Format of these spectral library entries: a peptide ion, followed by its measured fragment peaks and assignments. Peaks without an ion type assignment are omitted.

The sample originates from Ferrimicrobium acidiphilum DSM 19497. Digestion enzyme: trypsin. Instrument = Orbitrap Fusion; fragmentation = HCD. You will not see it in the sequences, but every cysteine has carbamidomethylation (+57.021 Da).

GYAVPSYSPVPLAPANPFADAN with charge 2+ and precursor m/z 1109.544
193.098 82 a2
221.092 152 b2
283.141 89 int PAN
292.130 744 b3
363.205 125 a4
390.161 72 y4
391.199 184 b4
431.195 212 int PFAD
435.189 86 int PSYS
502.232 123 int PFADA
564.316 110 int PLAPAN
598.300 130 int PANPFA
616.271 73 y6-H2O
617.267 106 y6-NH3
631.311 474 int PSYSPV
634.286 660 y6
720.338 96 b7-H2O
738.349 223 b7
748.334 125 y7
807.373 69 b8-H2O
825.382 263 b8
899.403 121 y9-NH3
916.419 999 y9
922.438 100 b9
987.457 377 y10
1003.487 69 b10-H2O
1021.502 513 b10
1180.575 83 y12-NH3
1197.594 917 y12
1231.638 192 b12
1302.676 591 b13
1303.681 598 b13 isotope
1393.702 126 y14
1470.786 83 b15
1480.755 158 y15
1481.752 182 y15 isotope
1584.806 268 b16
1585.808 359 b16 isotope
1810.872 68 y18-NH3
1827.903 296 y18
1828.901 412 y18 isotope
Chance of being right: 99%

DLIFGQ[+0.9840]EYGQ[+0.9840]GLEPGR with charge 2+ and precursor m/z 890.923
201.122 383 a2
229.119 481 b2
329.197 655 y3
628.349 469 y6
814.410 595 y8
977.475 772 y9
1106.494 423 y10
1292.577 950 y12
1439.629 999 y13
Chance of being right: 95%

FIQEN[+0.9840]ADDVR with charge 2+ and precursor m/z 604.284
120.081 202 immonium F
175.119 101 y1
233.165 836 a2
242.152 95 int IQ
261.161 134 b2
274.188 514 y2
389.216 186 b3
465.203 314 y8-H2O++
504.245 148 y4
575.279 300 y5
690.308 334 y6
819.353 582 b7
929.399 153 y8-H2O
930.382 399 y8-NH3
947.411 999 y8
1060.483 101 y9
Chance of being right: 99%

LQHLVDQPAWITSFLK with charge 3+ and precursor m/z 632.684
159.091 224 immonium W
169.097 44 int PA
260.197 36 y2
353.698 63 b6++
355.174 40 int PAW
379.209 70 b3
417.728 85 b7++
439.247 56 y7-NH3++
449.240 44 int ITSF
466.252 126 b8++
492.291 93 b4
494.296 125 y4
501.766 42 b9++
531.803 183 y9++
532.301 238 y9++ isotope
591.364 105 b5
594.810 37 b10++
595.345 402 y5
706.388 183 b6
708.430 518 y6
816.433 56 b7-H2O
834.449 771 b7
894.510 999 y7
965.546 165 y8
985.511 63 b9-NH3
1002.540 255 b9
1062.599 198 y9
1188.603 54 b10
Chance of being right: 99%

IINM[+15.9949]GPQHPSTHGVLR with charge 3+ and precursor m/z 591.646
175.119 33 y1
199.180 381 a2
227.176 106 b2
262.086 47 int NM[+15.9949]
341.221 42 b3
433.745 124 y8++
444.296 41 y4
478.244 41 y13+++
516.257 115 y14+++
516.591 166 y14+++ isotope
553.951 75 y15+++
570.317 56 precursor-CH4SO+++
570.646 96 precursor-CH4SO+++ isotope
614.826 85 y11++
643.342 302 y12++
684.862 52 y13-CH4SO++
716.858 126 y13++
741.883 213 y14-CH4SO++
765.371 121 y14-NH3++
773.880 818 y14++
774.382 999 y14++ isotope
830.424 169 y15++
866.483 293 y8
1003.544 47 y9
Chance of being right: 99%